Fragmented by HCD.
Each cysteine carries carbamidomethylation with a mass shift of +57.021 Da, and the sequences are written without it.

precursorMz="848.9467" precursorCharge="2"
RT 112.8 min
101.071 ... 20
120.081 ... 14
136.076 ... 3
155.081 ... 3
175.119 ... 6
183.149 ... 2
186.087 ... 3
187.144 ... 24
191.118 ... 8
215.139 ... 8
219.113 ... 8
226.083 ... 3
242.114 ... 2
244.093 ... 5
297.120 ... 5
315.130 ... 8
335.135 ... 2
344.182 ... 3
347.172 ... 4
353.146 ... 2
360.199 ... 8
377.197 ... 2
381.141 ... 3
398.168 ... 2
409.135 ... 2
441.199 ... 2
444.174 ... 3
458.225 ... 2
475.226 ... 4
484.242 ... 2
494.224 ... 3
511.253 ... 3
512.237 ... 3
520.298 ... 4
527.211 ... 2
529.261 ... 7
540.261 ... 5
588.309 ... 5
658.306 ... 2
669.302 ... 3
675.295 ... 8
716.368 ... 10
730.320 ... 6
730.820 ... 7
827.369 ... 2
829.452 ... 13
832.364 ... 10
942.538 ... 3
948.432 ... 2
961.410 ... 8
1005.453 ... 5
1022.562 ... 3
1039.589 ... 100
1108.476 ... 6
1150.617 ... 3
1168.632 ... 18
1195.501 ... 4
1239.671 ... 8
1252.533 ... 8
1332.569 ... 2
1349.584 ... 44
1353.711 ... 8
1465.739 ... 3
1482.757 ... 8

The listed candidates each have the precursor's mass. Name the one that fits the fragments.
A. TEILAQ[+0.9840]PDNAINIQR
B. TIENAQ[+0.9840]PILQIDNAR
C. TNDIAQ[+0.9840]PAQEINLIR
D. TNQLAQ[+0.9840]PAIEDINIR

Select B (TIENAQ[+0.9840]PILQIDNAR). b and y ions matched in the spectrum: 3 for A, 18 for B, 1 for C and 2 for D.

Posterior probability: 99%
Ion assignments:
101.07 Q immonium
175.12 y1+
186.09 NA internal
187.14 a2+
215.14 b2+
226.08 EN-H2O internal
244.09 EN internal
297.12 ENA-H2O internal
315.13 ENA internal
344.18 b3+
360.20 y3+
441.20 b4-NH3+
444.17 ENAQ[+0.9840] internal
458.23 b4+
475.23 y4+
511.25 b5-H2O+
512.24 b5-NH3+
520.30 y9++
529.26 b5+
588.31 y5+
658.31 b6+
716.37 y6+
829.45 y7+
942.54 y8+
1022.56 y9-NH3+
1039.59 y9+
1150.62 y10-H2O+
1168.63 y10+
1239.67 y11+
1353.71 y12+
1465.74 y13-NH3+
1482.76 y13+